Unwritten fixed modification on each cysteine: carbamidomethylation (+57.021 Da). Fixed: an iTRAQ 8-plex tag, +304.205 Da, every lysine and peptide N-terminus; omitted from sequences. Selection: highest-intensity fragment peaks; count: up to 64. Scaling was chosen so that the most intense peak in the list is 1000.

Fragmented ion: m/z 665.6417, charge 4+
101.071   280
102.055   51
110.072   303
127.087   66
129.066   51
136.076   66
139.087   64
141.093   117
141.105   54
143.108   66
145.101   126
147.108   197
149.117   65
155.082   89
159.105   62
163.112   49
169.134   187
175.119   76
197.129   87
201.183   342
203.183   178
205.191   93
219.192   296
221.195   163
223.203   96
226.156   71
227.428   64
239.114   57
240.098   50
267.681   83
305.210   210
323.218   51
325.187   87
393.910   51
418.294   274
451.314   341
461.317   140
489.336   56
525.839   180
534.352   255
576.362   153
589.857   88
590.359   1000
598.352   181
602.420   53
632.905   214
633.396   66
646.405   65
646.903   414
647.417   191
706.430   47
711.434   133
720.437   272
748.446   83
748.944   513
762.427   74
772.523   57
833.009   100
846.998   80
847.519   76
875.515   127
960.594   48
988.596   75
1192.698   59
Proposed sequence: IAKEEIFGPVQQIM(ox)K
Probability correct: 0.99
Elemental formula: C100[13C]21H203N28[15N]3O32S
Monoisotopic mass: 2658.5547 Da
Mass error: -6.4 ppm
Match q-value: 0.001
Neutral mass: 2658.538 Da
Residues the ladder does not order: P9-V10
Peak identities: 451.314 is y1, 598.352 is y2, 711.434 is y3, 418.294 is b1, 489.336 is b2, 461.317 is b3(2+), 525.839 is b4(2+), 590.359 is b5(2+), 646.903 is b6(2+), 720.437 is b7(2+), 748.944 is b8(2+), 846.998 is b10(2+), 534.352 is y2-CH4SO, 325.187 is int(PVQ), 762.427 is int(AKEE), 101.071 is immonium Q, 102.055 is immonium E, 305.210 is intact tag

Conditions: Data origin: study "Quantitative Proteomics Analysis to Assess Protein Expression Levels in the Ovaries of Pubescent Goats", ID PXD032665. Sample from Capra hircus. Digestion of the proteins employed trypsin. The measurements were made on Q Exactive HF.